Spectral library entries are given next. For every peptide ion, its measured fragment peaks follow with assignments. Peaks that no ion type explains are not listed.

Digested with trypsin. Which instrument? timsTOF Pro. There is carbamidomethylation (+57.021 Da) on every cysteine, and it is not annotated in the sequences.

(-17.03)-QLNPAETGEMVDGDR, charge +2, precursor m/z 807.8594
m/z: 298.138 rel_int: 0.103 id: int(PAE)
m/z: 339.167 rel_int: 0.065 id: b3
m/z: 347.172 rel_int: 0.116 id: y3
m/z: 399.185 rel_int: 0.063 id: int(PAET)
m/z: 408.222 rel_int: 0.158 id: a4
m/z: 436.218 rel_int: 0.216 id: b4
m/z: 462.195 rel_int: 0.058 id: y4
m/z: 507.256 rel_int: 0.286 id: b5
m/z: 619.277 rel_int: 0.196 id: b6-NH3
m/z: 629.771 rel_int: 0.170 id: y12-H2O^2+
m/z: 630.270 rel_int: 0.175 id: y12-NH3^2+
m/z: 692.298 rel_int: 0.303 id: y6
m/z: 777.340 rel_int: 0.063 id: b8-NH3
m/z: 821.342 rel_int: 0.107 id: y7
m/z: 878.368 rel_int: 0.916 id: y8
m/z: 979.412 rel_int: 0.904 id: y9
m/z: 1090.449 rel_int: 0.115 id: y10-H2O
m/z: 1108.453 rel_int: 0.659 id: y10
m/z: 1179.497 rel_int: 0.237 id: y11
m/z: 1276.549 rel_int: 1.000 id: y12
Assignment confidence: 99%